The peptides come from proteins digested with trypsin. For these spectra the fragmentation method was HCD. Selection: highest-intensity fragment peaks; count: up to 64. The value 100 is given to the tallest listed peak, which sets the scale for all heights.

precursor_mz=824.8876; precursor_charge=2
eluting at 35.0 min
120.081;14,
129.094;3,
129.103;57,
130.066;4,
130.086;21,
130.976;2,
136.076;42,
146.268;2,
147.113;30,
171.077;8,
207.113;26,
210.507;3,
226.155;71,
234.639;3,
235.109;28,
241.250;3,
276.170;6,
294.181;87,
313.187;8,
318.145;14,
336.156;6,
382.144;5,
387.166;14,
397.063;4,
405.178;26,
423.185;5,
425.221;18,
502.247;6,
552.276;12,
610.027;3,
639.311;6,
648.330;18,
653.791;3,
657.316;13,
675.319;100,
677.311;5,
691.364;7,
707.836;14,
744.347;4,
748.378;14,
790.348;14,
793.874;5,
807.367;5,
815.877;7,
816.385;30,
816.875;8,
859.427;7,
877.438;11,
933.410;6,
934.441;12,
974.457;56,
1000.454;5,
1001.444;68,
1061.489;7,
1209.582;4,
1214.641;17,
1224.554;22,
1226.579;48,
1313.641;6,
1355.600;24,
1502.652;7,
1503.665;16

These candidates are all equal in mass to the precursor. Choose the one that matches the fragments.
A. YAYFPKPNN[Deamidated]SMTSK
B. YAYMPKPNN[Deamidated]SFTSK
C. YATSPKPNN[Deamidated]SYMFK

(C)

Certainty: 0.99
Peak assignments: {"120.081": "immonium F", "129.103": "y1-H2O", "130.086": "y1-NH3", "136.076": "immonium Y", "147.113": "y1", "207.113": "a2", "226.155": "internal-PK", "235.109": "b2", "276.170": "y2-H2O", "294.181": "y2", "313.187": "internal-SPK", "318.145": "b3-H2O", "336.156": "b3", "382.144": "internal-SYM", "405.178": "b4-H2O", "423.185": "b4", "425.221": "y3", "552.276": "internal-PKPNN[Deamidated]", "639.311": "internal-PKPNN[Deamidated]S", "648.330": "b6", "657.316": "y11(2+)", "675.319": "y5", "707.836": "y12(2+)", "790.348": "y6", "815.877": "precursor-H2O(2+)", "816.385": "precursor-NH3(2+)", "859.427": "b8", "974.457": "b9", "1001.444": "y8", "1061.489": "b10", "1209.582": "y10-NH3", "1224.554": "b11", "1226.579": "y10", "1313.641": "y11", "1355.600": "b12", "1502.652": "b13"}